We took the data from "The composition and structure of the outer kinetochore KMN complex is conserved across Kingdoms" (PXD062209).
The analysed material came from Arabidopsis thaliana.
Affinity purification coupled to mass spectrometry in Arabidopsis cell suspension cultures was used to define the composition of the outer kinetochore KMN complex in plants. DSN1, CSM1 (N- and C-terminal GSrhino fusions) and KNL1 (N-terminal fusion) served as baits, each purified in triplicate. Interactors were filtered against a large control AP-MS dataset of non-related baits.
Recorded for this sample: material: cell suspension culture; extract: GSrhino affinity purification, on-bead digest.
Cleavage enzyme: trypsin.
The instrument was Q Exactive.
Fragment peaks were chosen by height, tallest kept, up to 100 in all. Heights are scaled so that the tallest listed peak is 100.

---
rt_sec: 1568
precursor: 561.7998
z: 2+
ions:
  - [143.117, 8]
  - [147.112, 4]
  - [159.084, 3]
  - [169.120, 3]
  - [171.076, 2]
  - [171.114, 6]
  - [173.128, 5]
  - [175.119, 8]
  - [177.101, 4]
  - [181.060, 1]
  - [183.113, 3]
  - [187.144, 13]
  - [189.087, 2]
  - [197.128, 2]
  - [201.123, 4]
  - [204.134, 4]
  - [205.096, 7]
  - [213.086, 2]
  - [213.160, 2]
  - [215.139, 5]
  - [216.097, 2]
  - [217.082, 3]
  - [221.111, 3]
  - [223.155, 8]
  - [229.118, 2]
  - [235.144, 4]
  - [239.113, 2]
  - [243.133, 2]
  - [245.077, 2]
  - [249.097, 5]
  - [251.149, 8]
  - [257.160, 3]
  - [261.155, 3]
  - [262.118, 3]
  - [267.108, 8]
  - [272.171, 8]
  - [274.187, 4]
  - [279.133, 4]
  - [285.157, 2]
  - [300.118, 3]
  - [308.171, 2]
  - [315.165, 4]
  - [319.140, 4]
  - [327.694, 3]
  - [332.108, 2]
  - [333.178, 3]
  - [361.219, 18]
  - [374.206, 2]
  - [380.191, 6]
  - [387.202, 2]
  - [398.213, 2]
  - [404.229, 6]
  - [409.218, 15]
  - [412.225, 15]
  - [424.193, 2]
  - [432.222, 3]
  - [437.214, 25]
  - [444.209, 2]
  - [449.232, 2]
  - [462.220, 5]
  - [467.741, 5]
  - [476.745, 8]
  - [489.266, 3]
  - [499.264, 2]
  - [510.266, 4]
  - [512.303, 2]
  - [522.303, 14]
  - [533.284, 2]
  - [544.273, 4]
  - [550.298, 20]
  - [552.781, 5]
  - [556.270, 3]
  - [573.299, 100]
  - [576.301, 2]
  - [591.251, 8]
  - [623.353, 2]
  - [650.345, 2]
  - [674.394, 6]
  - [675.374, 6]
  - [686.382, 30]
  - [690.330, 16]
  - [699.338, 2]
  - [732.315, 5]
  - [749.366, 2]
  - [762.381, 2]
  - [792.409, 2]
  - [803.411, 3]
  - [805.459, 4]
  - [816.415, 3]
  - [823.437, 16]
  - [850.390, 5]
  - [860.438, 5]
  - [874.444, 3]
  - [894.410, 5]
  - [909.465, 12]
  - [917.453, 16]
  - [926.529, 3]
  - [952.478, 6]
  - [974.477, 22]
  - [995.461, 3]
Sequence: GLEHIPDSVR
How sure: 99%
Elemental formula: C48H79N15O16 | Calculated mass: 1121.5829 Da | Mass error: +1.9 ppm | Share of listed intensity explained: 55% | Backbone bonds with an ion: 8 of 9 | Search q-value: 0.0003 | Measured neutral mass: 1121.585 Da | Order not fixed by the main ion series: P6-D7
Fragment ions: 573.299 y5, 686.382 y6, 437.214 b4, 550.298 b5, 361.219 y3, 823.437 y7, 412.225 y7^2+, 409.218 a4, 522.303 a5, 175.119 y1, 267.108 int. EH, 223.155 int. HI-CO, 143.117 a2, 476.745 y8^2+, 251.149 int. HI, 380.191 int. LEH, 952.478 y8, 171.114 b2, 249.097 int. EH-H2O, 215.139 int. LE-CO, 467.741 y8-H2O^2+, 274.187 y2, 556.270 y5-NH3, 257.160 y2-NH3, 300.118 int. PDS, 533.284 y9^2+, 243.133 int. LE, 762.381 b7, 239.113 int. EH-CO, 213.086 int. PD